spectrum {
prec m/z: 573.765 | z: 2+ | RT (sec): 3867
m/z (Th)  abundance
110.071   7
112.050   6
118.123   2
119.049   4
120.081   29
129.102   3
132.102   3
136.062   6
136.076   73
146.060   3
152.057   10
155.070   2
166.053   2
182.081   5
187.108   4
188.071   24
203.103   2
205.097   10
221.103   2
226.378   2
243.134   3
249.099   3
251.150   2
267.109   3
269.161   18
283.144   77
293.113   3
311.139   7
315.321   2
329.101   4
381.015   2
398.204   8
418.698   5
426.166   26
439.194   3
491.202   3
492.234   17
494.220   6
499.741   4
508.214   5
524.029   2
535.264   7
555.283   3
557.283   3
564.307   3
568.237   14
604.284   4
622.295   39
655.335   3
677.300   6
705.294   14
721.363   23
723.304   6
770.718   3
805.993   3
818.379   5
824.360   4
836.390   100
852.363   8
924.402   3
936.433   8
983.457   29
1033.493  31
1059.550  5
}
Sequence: YFDVSHEHL (confidence 99%)
Elemental formula: C53H71N13O16
Matched intensity: 69%
Bond coverage: 8 of 8
Protein match: Insulin-degrading enzyme (IDE, P14735)
Protein positions: 150-158
Annotation:
y1: 132.10
y2: 269.16
y3: 398.20
y4: 535.26
y5: 622.30
y6: 721.36
y7: 836.39
y7++: 418.70
y8: 983.46
y8++: 492.23
b2: 311.14
b3: 426.17
b8++: 508.21
y2-H2O: 251.15
y5-H2O: 604.28
y7-H2O: 818.38
a2: 283.14
int(VS): 187.11
int(HE-H2O): 249.10
int(HE): 267.11
int(DVSH): 439.19
int(SHEH): 491.20
immonium H: 110.07
immonium F: 120.08
immonium Y: 136.08

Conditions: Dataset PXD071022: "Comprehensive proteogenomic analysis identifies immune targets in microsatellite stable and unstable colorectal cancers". Species of origin: Homo sapiens. These are peptides measured without any protease digest. Instrument used: Orbitrap Ascend.